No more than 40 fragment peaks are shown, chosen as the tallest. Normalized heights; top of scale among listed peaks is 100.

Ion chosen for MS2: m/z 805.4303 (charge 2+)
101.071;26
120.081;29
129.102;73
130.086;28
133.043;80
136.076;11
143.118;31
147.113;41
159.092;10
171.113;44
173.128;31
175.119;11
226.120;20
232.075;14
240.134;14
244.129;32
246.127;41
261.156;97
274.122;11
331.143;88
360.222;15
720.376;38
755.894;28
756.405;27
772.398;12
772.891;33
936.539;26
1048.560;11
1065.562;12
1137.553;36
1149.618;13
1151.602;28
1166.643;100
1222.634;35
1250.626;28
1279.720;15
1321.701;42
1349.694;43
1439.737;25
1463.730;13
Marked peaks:
- Imm-Q, 101.071
- y1-H2O, 129.102
- y1-NH3, 130.086
- Imm-C(cam), 133.043
- a2, 143.118
- y1, 147.113
- b2, 171.113
- int AC[+57.0215], 232.075
- y2-NH3, 244.129
- int C[+57.0215]I-CO, 246.127
- y2, 261.156
- int C[+57.0215]I, 274.122
- b3, 331.143
- y3, 360.222
- y12 2+, 720.376
- y13 2+, 755.894
- y9-NH3, 1048.560
- b10, 1137.553
- y10-NH3, 1149.618
- y10, 1166.643
- a11, 1222.634
- b11, 1250.626
- y11, 1279.720
- a12, 1321.701
- b12, 1349.694
- y12, 1439.737
- b13, 1463.730
Suggested sequence: VAC[+57.0215]ITEQVLTLVNK + a sodium ion in place of a proton (+21.982 Da) (site open), probable
Taxon: Homo sapiens

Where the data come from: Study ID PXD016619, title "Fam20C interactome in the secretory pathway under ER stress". The sample under study is from Homo sapiens. Sample conditions: strain: HepG2; material: cells; genotype: FLAG-tagged Fam20C overexpression; extract: anti-FLAG immunoprecipitation, in-gel digest. Digestion was done with trypsin. Recorded with HCD fragmentation (instrument: Q Exactive).